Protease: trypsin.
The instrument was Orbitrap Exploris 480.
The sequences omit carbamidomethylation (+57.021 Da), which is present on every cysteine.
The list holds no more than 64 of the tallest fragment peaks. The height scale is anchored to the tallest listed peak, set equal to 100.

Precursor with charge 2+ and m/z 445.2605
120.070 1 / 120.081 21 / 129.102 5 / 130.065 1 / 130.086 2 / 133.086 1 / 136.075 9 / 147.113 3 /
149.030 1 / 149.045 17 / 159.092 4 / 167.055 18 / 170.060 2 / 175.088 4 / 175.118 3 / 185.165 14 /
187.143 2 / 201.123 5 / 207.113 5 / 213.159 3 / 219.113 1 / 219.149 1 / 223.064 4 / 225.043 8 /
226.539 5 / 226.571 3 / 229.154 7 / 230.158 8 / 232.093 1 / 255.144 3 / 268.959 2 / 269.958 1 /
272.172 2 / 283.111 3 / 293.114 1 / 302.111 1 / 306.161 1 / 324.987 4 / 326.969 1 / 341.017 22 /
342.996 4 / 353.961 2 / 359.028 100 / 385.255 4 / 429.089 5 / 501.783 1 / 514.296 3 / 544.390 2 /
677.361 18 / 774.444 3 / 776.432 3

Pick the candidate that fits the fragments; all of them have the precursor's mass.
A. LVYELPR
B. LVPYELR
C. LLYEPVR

Candidate A, LVYELPR. Per candidate, the matched b and y ions number 7 for A, 4 for B and 2 for C.

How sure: 99%
Ions assigned: 136.075 (imm(Y)); 175.118 (y1+); 185.165 (a2+); 213.159 (b2+); 255.144 (y2-NH3+); 272.172 (y2+); 385.255 (y3+); 514.296 (y4+); 677.361 (y5+); 776.432 (y6+)